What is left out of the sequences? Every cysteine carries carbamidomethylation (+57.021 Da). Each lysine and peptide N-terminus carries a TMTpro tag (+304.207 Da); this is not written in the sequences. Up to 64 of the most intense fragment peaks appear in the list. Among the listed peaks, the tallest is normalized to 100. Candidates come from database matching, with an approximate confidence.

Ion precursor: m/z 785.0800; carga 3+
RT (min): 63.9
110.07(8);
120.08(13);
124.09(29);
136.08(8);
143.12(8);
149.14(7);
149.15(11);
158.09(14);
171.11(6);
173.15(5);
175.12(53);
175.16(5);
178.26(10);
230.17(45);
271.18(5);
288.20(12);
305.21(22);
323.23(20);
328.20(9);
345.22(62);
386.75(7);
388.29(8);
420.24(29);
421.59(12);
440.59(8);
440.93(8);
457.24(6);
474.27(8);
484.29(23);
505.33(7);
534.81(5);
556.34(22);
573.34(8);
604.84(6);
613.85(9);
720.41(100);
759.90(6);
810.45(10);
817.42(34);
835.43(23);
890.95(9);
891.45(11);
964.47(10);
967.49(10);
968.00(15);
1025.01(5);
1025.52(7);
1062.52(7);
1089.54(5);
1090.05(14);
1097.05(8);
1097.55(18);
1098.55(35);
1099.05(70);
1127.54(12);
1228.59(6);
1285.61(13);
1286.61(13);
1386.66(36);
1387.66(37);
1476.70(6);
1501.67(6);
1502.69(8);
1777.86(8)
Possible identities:
1. N[Deamidated]KDTGTYEDFVEGLR, probability 0.99
Calculated monoisotopic mass: 2352.2095 Da
Mass error: +3.7 ppm
Protein: Myosin light chain 3 (Myl3, P09542)
Residues: 133-147
Order taken from the database: none
Assigned peaks:
m/z 720.41: y6
m/z 345.22: y3
m/z 175.12: y1
m/z 1387.66: y12 13C
m/z 1386.66: y12
m/z 817.42: b9^2
m/z 420.24: b1
m/z 484.29: b3^2
m/z 835.43: y7
m/z 305.21: cleaved tag
m/z 968.00: y14^2 13C
m/z 158.09: y1-NH3
m/z 1286.61: y11 13C
m/z 120.08: immonium F
m/z 1285.61: y11
m/z 1127.54: y9
m/z 288.20: y2
m/z 891.45: b10^2 13C
m/z 964.47: y8
m/z 967.49: y14^2
m/z 328.20: y3-NH3
m/z 613.85: b6^2
m/z 890.95: b10^2
m/z 474.27: y4
m/z 136.08: immonium Y
m/z 1502.69: y13 13C
m/z 573.34: y5
m/z 143.12: internal-GL-CO
m/z 1501.67: y13
m/z 604.84: b6-H2O^2
m/z 457.24: y4-NH3
m/z 759.90: b8^2
m/z 1228.59: y10
m/z 171.11: internal-GL
m/z 271.18: y2-NH3
m/z 534.81: b4^2
m/z 1025.01: b13-NH3^2

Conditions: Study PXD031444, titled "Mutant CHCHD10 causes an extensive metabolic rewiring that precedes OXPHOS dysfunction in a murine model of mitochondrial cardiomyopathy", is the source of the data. Species sampled: Mus musculus. The sample: material: heart. Digestion was done with trypsin. Run on Orbitrap Fusion Lumos, fragmented with HCD.